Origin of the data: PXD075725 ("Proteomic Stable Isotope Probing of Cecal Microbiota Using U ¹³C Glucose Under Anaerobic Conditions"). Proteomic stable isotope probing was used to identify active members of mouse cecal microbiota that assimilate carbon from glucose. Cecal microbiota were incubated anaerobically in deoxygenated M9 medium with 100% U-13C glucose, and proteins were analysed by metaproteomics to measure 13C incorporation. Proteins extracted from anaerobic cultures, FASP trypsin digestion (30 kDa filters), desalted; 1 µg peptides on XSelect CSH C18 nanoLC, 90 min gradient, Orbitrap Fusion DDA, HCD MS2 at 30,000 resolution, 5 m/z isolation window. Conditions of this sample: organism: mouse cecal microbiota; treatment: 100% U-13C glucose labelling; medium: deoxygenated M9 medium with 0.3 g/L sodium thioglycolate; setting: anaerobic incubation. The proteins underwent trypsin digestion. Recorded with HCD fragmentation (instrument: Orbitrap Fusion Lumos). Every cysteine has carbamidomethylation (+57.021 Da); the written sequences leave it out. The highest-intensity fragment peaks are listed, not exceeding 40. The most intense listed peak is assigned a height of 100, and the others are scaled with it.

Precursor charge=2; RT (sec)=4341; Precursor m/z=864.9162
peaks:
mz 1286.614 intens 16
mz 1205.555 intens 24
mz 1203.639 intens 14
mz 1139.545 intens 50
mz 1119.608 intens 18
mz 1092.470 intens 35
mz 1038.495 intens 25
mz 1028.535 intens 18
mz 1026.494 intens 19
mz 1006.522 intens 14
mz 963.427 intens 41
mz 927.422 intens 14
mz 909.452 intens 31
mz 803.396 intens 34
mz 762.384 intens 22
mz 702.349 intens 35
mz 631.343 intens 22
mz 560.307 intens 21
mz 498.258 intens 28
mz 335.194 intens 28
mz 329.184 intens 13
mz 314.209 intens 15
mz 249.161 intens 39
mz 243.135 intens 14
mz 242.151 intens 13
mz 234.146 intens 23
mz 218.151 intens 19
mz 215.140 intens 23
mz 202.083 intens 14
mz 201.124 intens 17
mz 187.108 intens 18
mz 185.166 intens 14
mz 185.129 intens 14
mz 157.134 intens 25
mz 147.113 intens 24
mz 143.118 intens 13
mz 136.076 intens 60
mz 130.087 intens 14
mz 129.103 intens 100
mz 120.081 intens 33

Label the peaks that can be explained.
120.081: imm F, 129.103: y1-H2O+, 130.087: y1-NH3+, 147.113: y1+, 201.124: y2-NH3+, 218.151: y2+, 242.151: b3+, 329.184: b4+, 560.307: y5+, 631.343: y6+, 762.384: y7+, 909.452: y8+, 1038.495: y9+, 1139.545: y10+, 1286.614: y11+

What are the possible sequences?
  AGISNFTEFMANEVAK 99%

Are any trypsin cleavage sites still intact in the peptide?
Missed cleavages: none.